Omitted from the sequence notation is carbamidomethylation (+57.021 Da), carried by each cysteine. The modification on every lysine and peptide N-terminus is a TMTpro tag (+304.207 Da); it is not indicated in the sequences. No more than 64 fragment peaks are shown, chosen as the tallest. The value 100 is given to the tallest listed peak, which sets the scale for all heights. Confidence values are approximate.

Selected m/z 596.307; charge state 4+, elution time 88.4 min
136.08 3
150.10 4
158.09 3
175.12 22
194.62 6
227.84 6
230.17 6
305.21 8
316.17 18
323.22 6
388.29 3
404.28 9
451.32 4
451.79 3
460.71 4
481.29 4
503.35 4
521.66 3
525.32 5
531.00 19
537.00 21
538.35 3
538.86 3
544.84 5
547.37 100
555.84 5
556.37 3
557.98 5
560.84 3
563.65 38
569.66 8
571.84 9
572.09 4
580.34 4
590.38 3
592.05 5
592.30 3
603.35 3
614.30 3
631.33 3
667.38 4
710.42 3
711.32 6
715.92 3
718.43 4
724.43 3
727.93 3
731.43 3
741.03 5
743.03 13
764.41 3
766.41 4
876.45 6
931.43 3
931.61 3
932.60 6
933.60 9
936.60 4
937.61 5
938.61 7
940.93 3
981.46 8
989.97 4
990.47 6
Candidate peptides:
- VVSSQRPFQESSDNEGRR | 99%
Mods: only the fixed ones | Elemental formula: C92[13C]7H161N31[15N]2O35 | Calculated mass: 2381.2008 Da | Intensity explained: 29% | Species: Homo sapiens | Measured neutral mass: 2381.199 Da
Ion assignments: y1-NH3+ at 158.09 | y1+ at 175.12 | y3++ at 194.62 | tag ion at 305.21 | y5++ at 316.17 | b1+ at 404.28 | y8++ at 460.71 | b6++ at 481.29 | b2+ at 503.35 | b3+ at 590.38 | parent-NH3++++ at 592.05 | parent-NH3++++ isotope at 592.30 | b8++ at 603.35 | y5-NH3+ at 614.30 | y5+ at 631.33 | b9++ at 667.38 | y12++ at 711.32 | b11-H2O++ at 766.41 | b13++ at 876.45 | y16-H2O++ at 931.43 | y17-NH3++ at 981.46 | y17++ at 989.97 | y17++ isotope at 990.47

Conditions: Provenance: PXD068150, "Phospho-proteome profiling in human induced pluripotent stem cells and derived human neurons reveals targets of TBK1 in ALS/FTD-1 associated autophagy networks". The sample was obtained from Homo sapiens. Sample conditions: method: TMTpro 18-plex, Orbitrap HCD MS2. Cleavage enzyme: trypsin. Note that fragmentation was by HCD.